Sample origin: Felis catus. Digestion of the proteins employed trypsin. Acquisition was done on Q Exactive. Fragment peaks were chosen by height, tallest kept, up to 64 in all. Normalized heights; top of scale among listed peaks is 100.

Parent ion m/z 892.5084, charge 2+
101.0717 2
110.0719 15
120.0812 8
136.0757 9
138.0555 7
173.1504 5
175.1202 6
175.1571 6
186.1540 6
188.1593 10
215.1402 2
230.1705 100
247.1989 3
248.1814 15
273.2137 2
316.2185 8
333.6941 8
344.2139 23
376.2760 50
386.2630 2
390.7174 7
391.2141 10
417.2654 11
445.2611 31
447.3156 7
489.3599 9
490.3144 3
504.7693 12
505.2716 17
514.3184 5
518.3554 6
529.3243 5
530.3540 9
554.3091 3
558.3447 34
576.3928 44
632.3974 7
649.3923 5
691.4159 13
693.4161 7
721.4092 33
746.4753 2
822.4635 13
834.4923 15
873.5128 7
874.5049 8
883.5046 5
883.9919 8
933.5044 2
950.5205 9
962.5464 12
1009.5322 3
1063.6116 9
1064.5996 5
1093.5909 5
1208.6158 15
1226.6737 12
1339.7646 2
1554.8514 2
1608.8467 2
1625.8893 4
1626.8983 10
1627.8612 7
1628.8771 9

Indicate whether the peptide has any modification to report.
Yes. The peptide carries the following: a TMT 6/10/11-plex tag on the N-terminus and a TMT 6/10/11-plex tag on K11.

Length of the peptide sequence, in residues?
11 residues long.

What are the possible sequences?
#1 [TMT6plex]-NTLYLQMDSLK[TMT6plex], probability 99%

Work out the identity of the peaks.
101.0717 (imm. Q), 136.0757 (imm. Y), 215.1402 (internal-TL), 230.1705 (tag ion), 316.2185 (a1), 344.2139 (b1), 376.2760 (y1), 417.2654 (a2), 445.2611 (b2), 489.3599 (y2), 530.3540 (a3), 558.3447 (b3), 576.3928 (y3), 691.4159 (y4), 693.4161 (a4), 721.4092 (b4), 822.4635 (y5), 834.4923 (b5), 883.5046 (prec-H2O(2+)), 883.9919 (prec-NH3(2+)), 950.5205 (y6), 962.5464 (b6), 1063.6116 (y7), 1093.5909 (b7), 1208.6158 (b8), 1226.6737 (y8)

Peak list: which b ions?
b1, b2, b3, b4, b5, b6, b7 and b8.

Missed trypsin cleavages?
No, none.

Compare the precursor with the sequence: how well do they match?
With a calculated m/z of 892.5051, the error comes to +3.8 ppm.

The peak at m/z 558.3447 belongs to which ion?
m/z 558.3447 is identified as b3, representing the first 3 residues (NTL), charge 1+.